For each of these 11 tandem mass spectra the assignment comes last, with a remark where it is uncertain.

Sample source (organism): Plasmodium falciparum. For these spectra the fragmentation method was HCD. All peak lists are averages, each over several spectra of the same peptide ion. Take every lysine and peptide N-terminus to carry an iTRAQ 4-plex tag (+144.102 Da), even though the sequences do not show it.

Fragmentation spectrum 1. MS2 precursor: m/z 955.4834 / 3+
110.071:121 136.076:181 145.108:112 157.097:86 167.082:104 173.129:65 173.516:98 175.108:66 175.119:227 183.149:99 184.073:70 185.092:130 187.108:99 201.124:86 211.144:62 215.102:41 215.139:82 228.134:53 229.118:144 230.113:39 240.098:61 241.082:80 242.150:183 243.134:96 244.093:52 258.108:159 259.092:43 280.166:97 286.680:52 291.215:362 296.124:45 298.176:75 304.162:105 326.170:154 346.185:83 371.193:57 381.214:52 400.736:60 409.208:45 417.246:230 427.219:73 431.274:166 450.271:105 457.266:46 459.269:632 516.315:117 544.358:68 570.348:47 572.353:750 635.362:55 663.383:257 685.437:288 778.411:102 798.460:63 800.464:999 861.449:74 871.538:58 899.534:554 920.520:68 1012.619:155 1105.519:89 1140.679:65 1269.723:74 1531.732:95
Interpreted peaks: 175.119 is y1 +R; 304.162 is y2 +E; 417.246 is y3 +L; 516.315 is y4 +V; 663.383 is y5 +F; 778.411 is y6 +D; 346.185 is b2 +SN; 459.269 is b3 +L; 572.353 is b4 +I; 685.437 is b5 +I; 800.464 is b6 +D; 899.534 is b7 +V; 1012.619 is b8 +L; 1140.679 is b9 +Q; 1269.723 is b10 +E; 861.449 is y7-CH4SO; 1105.519 is y9-CH4SO; 1531.732 is y13-CH4SO; 431.274 is a3; 544.358 is a4; 871.538 is a7; 157.097 is int(PS-CO); 167.082 is int(PS-H2O); 173.129 is int(SL-CO); 185.092 is int(PS); 187.108 is int(DV-CO); 201.124 is int(SL); 215.102 is int(DV); 215.139 is int(LE-CO); 228.134 is int(NL); 229.118 is int(ID); 230.113 is int(QE-CO); 240.098 is int(QE-H2O); 241.082 is int(EE-H2O); 242.150 is int(LQ); 243.134 is int(LE); 258.108 is int(QE); 259.092 is int(EE); 280.166 is int(PSL-H2O); 298.176 is int(PSL); 371.193 is int(LQE); 427.219 is int(EPSL); 145.108 is intact tag
Leading candidate: SNLIIDVLQEPSLEEDM[Oxidation]DFVLER
ID confidence: 0.99
Theoretical neutral mass: 2863.4283 Da

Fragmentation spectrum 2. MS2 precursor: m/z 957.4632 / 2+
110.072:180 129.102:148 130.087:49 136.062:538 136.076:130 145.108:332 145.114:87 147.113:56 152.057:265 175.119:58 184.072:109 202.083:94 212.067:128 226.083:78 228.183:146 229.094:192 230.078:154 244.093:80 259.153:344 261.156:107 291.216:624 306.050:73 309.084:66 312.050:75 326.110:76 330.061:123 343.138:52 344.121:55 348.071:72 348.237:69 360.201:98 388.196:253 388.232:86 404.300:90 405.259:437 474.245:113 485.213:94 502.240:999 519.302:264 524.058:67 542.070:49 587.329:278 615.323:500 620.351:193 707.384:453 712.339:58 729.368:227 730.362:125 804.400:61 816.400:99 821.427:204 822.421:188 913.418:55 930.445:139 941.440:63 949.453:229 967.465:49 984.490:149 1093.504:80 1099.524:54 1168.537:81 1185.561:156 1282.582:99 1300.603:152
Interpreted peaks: 291.216 is y1 +K; 405.259 is y2 +N; 519.302 is y3 +N; 620.351 is y4 +T; 707.384 is y5 +S; 821.427 is y6 +N; 984.490 is y7 +Y; 1185.561 is y9 +SN; 259.153 is b1 +N; 388.196 is b2 +E; 502.240 is b3 +N; 615.323 is b4 +I; 729.368 is b5 +N; 816.400 is b6 +S; 930.445 is b7 +N; 1093.504 is b8 +Y; 388.232 is y2-NH3; 804.400 is y6-NH3; 967.465 is y7-NH3; 1168.537 is y9-NH3; 1282.582 is y10-NH3; 485.213 is b3-NH3; 712.339 is b5-NH3; 913.418 is b7-NH3; 360.201 is a2; 474.245 is a3; 587.329 is a4; 184.072 is int(NS-H2O); 202.083 is int(NS); 226.083 is int(EN-H2O); 229.094 is int(NN); 244.093 is int(EN); 136.076 is imm. Y; 145.108 is intact tag; 730.362 is b5 isotope; 822.421 is y6 isotope
Leading candidate: NENINSNYNSTNNK
ID confidence: 0.99
Theoretical neutral mass: 1912.9119 Da

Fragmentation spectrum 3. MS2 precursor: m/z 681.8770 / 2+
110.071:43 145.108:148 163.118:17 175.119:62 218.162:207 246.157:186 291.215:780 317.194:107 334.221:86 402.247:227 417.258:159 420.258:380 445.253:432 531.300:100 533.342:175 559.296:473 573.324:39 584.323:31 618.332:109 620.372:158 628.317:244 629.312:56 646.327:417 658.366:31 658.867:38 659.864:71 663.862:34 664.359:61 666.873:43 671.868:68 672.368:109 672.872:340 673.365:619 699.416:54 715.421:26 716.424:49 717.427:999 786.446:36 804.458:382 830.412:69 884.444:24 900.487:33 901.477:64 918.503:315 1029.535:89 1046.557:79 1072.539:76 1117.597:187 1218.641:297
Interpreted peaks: 291.215 is y1 +K; 420.258 is y2 +E; 533.342 is y3 +L; 620.372 is y4 +S; 717.427 is y5 +P; 804.458 is y6 +S; 918.503 is y7 +N; 1046.557 is y8 +Q; 1117.597 is y9 +A; 246.157 is b1 +T; 317.194 is b2 +A; 445.253 is b3 +Q; 559.296 is b4 +N; 646.327 is b5 +S; 830.412 is b7 +PS; 1072.539 is b9 +LE; 402.247 is y2-H2O; 699.416 is y5-H2O; 786.446 is y6-H2O; 900.487 is y7-H2O; 901.477 is y7-NH3; 1029.535 is y8-NH3; 628.317 is b5-H2O; 218.162 is a1; 417.258 is a3; 531.300 is a4; 618.332 is a5; 672.872 is parent-H2O^2; 673.365 is parent-NH3^2; 145.108 is intact tag; 629.312 is b5-H2O isotope
Leading candidate: TAQNSPSLEK
ID confidence: 0.99
Theoretical neutral mass: 1361.7394 Da

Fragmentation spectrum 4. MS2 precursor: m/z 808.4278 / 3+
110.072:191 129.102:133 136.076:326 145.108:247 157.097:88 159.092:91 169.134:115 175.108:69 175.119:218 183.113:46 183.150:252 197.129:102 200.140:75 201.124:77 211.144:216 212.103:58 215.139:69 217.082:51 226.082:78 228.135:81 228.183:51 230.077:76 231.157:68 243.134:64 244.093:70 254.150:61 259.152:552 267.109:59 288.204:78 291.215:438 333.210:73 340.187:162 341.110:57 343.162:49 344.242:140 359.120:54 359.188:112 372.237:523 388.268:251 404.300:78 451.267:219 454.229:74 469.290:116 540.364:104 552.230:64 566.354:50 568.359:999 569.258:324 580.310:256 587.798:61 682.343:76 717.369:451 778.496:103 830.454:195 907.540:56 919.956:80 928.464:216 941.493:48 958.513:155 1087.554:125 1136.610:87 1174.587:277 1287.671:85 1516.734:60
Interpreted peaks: 175.119 is y1 +R; 288.204 is y2 +L; 451.267 is y3 +Y; 580.310 is y4 +E; 717.369 is y5 +H; 359.188 is y5^2; 830.454 is y6 +I; 958.513 is y7 +Q; 1087.554 is y8 +E; 1174.587 is y9 +S; 587.798 is y9^2; 1287.671 is y10 +L; 1516.734 is y12 +ND; 928.464 is y15^2 +PLE; 259.152 is b1 +N; 372.237 is b2 +I; 469.290 is b3 +P; 568.359 is b4 +V; 778.496 is b6 +PL; 907.540 is b7 +E; 1136.610 is b9 +ND; 941.493 is y7-NH3; 919.956 is y15-NH3^2; 231.157 is a1; 344.242 is a2; 540.364 is a4; 169.134 is int(PV-CO); 183.113 is int(LS-H2O); 183.150 is int(IP-CO); 197.129 is int(PV); 201.124 is int(LS); 211.144 is int(IP); 215.139 is int(LE-CO); 217.082 is int(SE); 226.082 is int(EN-H2O); 230.077 is int(ND); 243.134 is int(LE); 244.093 is int(EN); 267.109 is int(HE); 340.187 is int(PLE); 341.110 is int(END-H2O); 343.162 is int(NDL); 359.120 is int(END); 454.229 is int(PLEN); 569.258 is int(PLEND); 682.343 is int(PLENDL); 110.072 is imm. H; 136.076 is imm. Y; 145.108 is intact tag
Leading candidate: NIPVPLENDLSEQIHEYLR
ID confidence: 0.99
Theoretical neutral mass: 2422.2614 Da

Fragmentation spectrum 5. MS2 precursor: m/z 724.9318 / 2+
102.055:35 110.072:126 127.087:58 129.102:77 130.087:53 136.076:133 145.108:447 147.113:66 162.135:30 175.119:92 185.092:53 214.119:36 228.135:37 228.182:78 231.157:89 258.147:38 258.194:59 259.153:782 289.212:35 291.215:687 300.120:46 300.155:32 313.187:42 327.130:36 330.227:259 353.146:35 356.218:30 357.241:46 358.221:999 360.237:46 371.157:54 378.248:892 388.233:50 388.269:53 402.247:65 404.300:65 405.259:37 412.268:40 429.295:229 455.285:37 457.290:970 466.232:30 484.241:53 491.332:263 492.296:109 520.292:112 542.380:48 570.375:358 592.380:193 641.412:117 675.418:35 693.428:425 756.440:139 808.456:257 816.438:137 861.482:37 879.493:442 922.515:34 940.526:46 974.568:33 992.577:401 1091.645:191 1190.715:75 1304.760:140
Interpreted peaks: 291.215 is y1 +K; 378.248 is y2 +S; 491.332 is y3 +I; 592.380 is y4 +T; 693.428 is y5 +T; 808.456 is y6 +D; 879.493 is y7 +A; 992.577 is y8 +L; 1091.645 is y9 +V; 1190.715 is y10 +V; 259.153 is b1 +N; 358.221 is b2 +V; 457.290 is b3 +V; 570.375 is b4 +L; 641.412 is b5 +A; 756.440 is b6 +D; 360.237 is y2-H2O; 675.418 is y5-H2O; 861.482 is y7-H2O; 974.568 is y8-H2O; 940.526 is b8-H2O; 231.157 is a1; 330.227 is a2; 429.295 is a3; 542.380 is a4; 300.155 is int(LAD); 145.108 is intact tag
Leading candidate: NVVLADTTISK
ID confidence: 0.99
Theoretical neutral mass: 1447.8490 Da

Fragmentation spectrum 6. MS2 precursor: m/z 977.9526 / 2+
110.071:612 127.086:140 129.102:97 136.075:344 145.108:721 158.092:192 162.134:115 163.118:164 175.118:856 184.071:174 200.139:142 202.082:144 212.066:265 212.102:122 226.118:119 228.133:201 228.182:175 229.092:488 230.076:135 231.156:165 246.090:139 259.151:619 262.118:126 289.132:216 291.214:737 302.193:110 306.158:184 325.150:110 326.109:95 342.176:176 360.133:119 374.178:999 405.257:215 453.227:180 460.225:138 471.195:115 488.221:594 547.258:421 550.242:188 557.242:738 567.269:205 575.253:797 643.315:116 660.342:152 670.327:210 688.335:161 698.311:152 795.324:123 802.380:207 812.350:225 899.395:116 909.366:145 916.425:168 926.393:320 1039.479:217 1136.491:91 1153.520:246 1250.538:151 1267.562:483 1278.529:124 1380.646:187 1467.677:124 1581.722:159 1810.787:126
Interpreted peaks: 175.118 is y1 +R; 306.158 is y2 +M; 453.227 is y3 +F; 567.269 is y4 +N; 698.311 is y5 +M; 812.350 is y6 +N; 926.393 is y7 +N; 1039.479 is y8 +L; 1153.520 is y9 +N; 1267.562 is y10 +N; 1380.646 is y11 +I; 1467.677 is y12 +S; 1581.722 is y13 +N; 259.151 is b1 +N; 374.178 is b2 +D; 488.221 is b3 +N; 575.253 is b4 +S; 688.335 is b5 +I; 802.380 is b6 +N; 916.425 is b7 +N; 158.092 is y1-NH3; 289.132 is y2-NH3; 550.242 is y4-NH3; 795.324 is y6-NH3; 909.366 is y7-NH3; 1136.491 is y9-NH3; 1250.538 is y10-NH3; 471.195 is b3-NH3; 557.242 is b4-H2O; 670.327 is b5-H2O; 899.395 is b7-NH3; 231.156 is a1; 460.225 is a3; 547.258 is a4; 660.342 is a5; 184.071 is int(NS-H2O); 200.139 is int(IN-CO); 202.082 is int(NS); 228.133 is int(IN); 229.092 is int(NN); 230.076 is int(DN); 246.090 is int(NM); 262.118 is int(NF); 342.176 is int(INN); 360.133 is int(NNM); 145.108 is intact tag
Leading candidate: NDNSINNLNNMNFMR
ID confidence: 0.99
Theoretical neutral mass: 1953.8907 Da

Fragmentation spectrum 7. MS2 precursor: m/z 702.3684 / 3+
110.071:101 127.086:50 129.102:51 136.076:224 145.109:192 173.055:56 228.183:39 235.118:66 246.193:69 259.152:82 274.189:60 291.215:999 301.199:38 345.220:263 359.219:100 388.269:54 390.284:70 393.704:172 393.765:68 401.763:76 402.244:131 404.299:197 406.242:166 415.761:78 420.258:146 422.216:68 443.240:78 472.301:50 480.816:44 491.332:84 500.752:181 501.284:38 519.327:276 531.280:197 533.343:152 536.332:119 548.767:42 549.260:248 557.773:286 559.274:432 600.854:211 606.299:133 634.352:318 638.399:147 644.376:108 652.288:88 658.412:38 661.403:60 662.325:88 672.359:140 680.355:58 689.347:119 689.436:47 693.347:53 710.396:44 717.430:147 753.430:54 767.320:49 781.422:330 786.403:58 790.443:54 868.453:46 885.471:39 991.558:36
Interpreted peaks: 291.215 is y1 +K; 406.242 is y2 +D; 519.327 is y3 +I; 634.352 is y4 +D; 781.422 is y5 +F; 991.558 is y7 +PL; 259.152 is b1 +N; 422.216 is b2 +Y; 559.274 is b3 +H; 672.359 is b4 +I; 786.403 is b5 +N; 393.704 is b5^2; 885.471 is b6 +V; 443.240 is b6^2; 500.752 is b7^2 +D; 557.773 is b8^2 +N; 606.299 is b9^2 +P; 274.189 is y1-NH3; 548.767 is b8-H2O^2; 549.260 is b8-NH3^2; 531.280 is a3; 110.071 is imm. H; 136.076 is imm. Y; 145.109 is intact tag
Leading candidate: NYHINVDNPLFDIDK
ID confidence: 0.99
Theoretical neutral mass: 2104.0833 Da

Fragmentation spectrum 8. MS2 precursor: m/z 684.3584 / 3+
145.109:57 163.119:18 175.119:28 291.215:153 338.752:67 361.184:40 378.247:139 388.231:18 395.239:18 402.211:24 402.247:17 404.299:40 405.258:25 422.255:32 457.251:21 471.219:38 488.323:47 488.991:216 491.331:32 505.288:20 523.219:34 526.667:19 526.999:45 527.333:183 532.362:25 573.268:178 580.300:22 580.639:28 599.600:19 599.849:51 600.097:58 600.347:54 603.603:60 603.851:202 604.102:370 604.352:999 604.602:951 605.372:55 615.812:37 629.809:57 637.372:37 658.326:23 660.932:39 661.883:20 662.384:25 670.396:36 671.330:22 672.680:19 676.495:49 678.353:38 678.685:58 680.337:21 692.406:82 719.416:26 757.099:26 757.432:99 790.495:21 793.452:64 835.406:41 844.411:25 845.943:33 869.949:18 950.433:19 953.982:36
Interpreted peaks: 291.215 is y1 +K; 378.247 is y2 +S; 491.331 is y3 +I; 605.372 is y4 +N; 692.406 is y5 +S; 793.452 is y6 +T; 845.943 is y14^2; 361.184 is b2 +TD; 573.268 is b9^2; 629.809 is b10^2 +I; 680.337 is b11^2 +T; 671.330 is b11-H2O^2; 678.353 is parent-H2O^3; 678.685 is parent-NH3^3; 145.109 is intact tag
Leading candidate: TDERPNSSNITSNISK
ID confidence: 0.99
Theoretical neutral mass: 2050.0534 Da

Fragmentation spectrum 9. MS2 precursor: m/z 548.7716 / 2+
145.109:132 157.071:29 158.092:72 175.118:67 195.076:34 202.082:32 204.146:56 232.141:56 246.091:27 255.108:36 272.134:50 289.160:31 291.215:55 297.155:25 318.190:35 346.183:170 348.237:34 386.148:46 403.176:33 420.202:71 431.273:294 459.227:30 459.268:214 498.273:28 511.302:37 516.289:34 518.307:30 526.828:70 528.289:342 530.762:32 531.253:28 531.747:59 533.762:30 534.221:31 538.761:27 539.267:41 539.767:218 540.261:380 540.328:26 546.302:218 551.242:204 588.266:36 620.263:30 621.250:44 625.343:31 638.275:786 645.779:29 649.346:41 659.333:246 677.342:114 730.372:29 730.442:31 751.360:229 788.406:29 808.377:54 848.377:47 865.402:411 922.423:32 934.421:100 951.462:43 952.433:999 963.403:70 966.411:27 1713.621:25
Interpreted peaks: 175.118 is y1 +R; 289.160 is y2 +N; 420.202 is y3 +M; 551.242 is y4 +M; 638.275 is y5 +S; 751.360 is y6 +L; 865.402 is y7 +N; 232.141 is b1 +S; 346.183 is b2 +N; 459.268 is b3 +L; 546.302 is b4 +S; 677.342 is b5 +M; 808.377 is b6 +M; 922.423 is b7 +N; 158.092 is y1-NH3; 272.134 is y2-NH3; 403.176 is y3-NH3; 534.221 is y4-NH3; 620.263 is y5-H2O; 621.250 is y5-NH3; 848.377 is y7-NH3; 528.289 is b4-H2O; 659.333 is b5-H2O; 204.146 is a1; 318.190 is a2; 431.273 is a3; 518.307 is a4; 649.346 is a5; 539.767 is parent-H2O^2; 540.261 is parent-NH3^2; 246.091 is int(MN); 145.109 is intact tag
Leading candidate: SNLSMMNR
ID confidence: 0.99
Theoretical neutral mass: 1095.5287 Da

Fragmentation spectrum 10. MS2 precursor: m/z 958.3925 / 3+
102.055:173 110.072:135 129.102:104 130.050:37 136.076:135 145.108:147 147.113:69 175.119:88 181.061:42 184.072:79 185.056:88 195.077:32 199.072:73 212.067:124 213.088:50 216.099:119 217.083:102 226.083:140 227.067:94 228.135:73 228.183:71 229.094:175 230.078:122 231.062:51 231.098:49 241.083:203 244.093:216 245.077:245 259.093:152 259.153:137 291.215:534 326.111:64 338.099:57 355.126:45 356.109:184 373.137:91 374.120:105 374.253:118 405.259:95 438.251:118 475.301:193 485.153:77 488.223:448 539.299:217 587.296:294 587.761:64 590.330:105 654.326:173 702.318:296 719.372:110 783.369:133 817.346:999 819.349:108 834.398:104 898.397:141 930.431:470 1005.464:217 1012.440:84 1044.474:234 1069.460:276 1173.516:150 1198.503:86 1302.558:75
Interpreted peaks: 291.215 is y1 +K; 438.251 is y2 +M[Oxidation]; 539.299 is y3 +T; 654.326 is y4 +D; 783.369 is y5 +E; 898.397 is y6 +D; 1012.440 is y7 +N; 1069.460 is y8 +G; 1198.503 is y9 +E; 259.153 is b1 +N; 488.223 is b3 +ND; 587.296 is b4 +V; 702.318 is b5 +D; 817.346 is b6 +D; 930.431 is b7 +I; 1044.474 is b8 +N; 1173.516 is b9 +E; 1302.558 is b10 +E; 374.253 is y2-CH4SO; 475.301 is y3-CH4SO; 590.330 is y4-CH4SO; 719.372 is y5-CH4SO; 834.398 is y6-CH4SO; 1005.464 is y8-CH4SO; 199.072 is int(DT-H2O); 216.099 is int(NE-CO); 217.083 is int(DT); 226.083 is int(NE-H2O); 227.067 is int(ED-H2O); 228.135 is int(IN); 230.078 is int(ND); 231.062 is int(DD); 231.098 is int(EE-CO); 241.083 is int(EE-H2O); 244.093 is int(NE); 245.077 is int(ED); 259.093 is int(EE); 355.126 is int(NEE-H2O); 356.109 is int(EED-H2O); 373.137 is int(NEE); 374.120 is int(EED); 102.055 is imm. E; 145.108 is intact tag
Leading candidate: NNDVDDINEEEDEEGNDEDTM[Oxidation]K
ID confidence: 0.99
Theoretical neutral mass: 2872.1556 Da

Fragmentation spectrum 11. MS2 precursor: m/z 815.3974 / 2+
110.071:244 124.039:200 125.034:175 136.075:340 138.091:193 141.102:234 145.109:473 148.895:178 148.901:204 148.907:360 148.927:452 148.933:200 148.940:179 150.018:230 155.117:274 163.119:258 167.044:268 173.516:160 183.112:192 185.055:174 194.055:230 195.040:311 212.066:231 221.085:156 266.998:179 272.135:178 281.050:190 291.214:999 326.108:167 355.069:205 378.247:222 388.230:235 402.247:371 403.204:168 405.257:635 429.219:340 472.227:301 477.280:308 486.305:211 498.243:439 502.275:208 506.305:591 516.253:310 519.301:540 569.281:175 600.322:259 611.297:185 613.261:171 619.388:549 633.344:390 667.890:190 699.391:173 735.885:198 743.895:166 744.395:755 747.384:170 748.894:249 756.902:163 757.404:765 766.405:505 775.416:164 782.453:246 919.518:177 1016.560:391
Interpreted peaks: 291.214 is y1 +K; 506.305 is y3 +SQ; 619.388 is y4 +L; 782.453 is y5 +Y; 919.518 is y6 +H; 1016.560 is y7 +P; 402.247 is y2-NH3; 429.219 is b3-H3PO4; 516.253 is b4-H3PO4; 766.405 is parent-H3PO4^2; 110.071 is imm. H; 136.075 is imm. Y; 145.109 is intact tag
Leading candidate: S[Phospho]NTSPHYLSQK
ID confidence: 0.35
Next best: SNTS[Phospho]PHYLSQK (0.35); SNT[Phospho]SPHYLSQK (0.25)
Too few site-determining ions to place the modification firmly.